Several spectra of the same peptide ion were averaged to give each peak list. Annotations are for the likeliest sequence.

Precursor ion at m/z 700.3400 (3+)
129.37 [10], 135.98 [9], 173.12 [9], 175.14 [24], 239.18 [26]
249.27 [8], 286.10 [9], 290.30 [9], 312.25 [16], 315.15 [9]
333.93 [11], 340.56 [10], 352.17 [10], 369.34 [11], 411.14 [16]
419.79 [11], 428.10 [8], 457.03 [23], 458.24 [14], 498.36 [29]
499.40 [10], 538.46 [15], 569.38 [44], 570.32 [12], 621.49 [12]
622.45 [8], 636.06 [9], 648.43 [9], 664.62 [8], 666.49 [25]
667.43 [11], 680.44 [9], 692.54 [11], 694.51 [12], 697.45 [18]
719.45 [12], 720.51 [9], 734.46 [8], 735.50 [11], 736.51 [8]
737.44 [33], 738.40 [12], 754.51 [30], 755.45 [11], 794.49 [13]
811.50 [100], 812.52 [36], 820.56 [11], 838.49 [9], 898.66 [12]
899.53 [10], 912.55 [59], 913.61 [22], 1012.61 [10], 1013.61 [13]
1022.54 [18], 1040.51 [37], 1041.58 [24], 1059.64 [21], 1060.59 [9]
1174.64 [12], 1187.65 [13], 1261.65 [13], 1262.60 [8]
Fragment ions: y1 at 175.14, b2 at 239.18, y2 at 312.25, b5(2+) at 333.93, b3 at 352.17, b6(2+) at 369.34, b7(2+) at 419.79, y9(2+) at 457.03, y4 at 498.36, y4 M+1 at 499.40, b4 at 538.46, y5 at 569.38, y5 M+1 at 570.32, b11-H2O(2+) at 636.06, b5-H2O at 648.43, b12-H2O(2+) at 664.62, b5 at 666.49, b5 M+1 at 667.43, y6-NH3 at 680.44, precursor-H2O(3+) at 694.51, y6 at 697.45, b6-H2O at 719.45, b6 at 737.44, b6 M+1 at 738.40, y7 at 754.51, y7 M+1 at 755.45, y8-NH3 at 794.49, y8 at 811.50, y8 M+1 at 812.52, b7-H2O at 820.56, b7 at 838.49, y9 at 912.55, y9 M+1 at 913.61, b9-H2O at 1022.54, b9 at 1040.51, b9 M+1 at 1041.58, y10 at 1059.64, y10 M+1 at 1060.59, y11 at 1174.64, b10 at 1187.65, y12 at 1261.65, y12 M+1 at 1262.60
Ranked matches:
#1 HTLWQATSDFTGGQASVHR (prob. 99%)
Matched intensity: 79%; Backbone bonds with an ion: 16 of 18; Residues the ladder does not order: H1-T2, S16-V17

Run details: Taxon: Zea mays. MS2 fragmentation method: HCD. Low-resolution MS/MS; allow 0.5 m/z on fragment masses.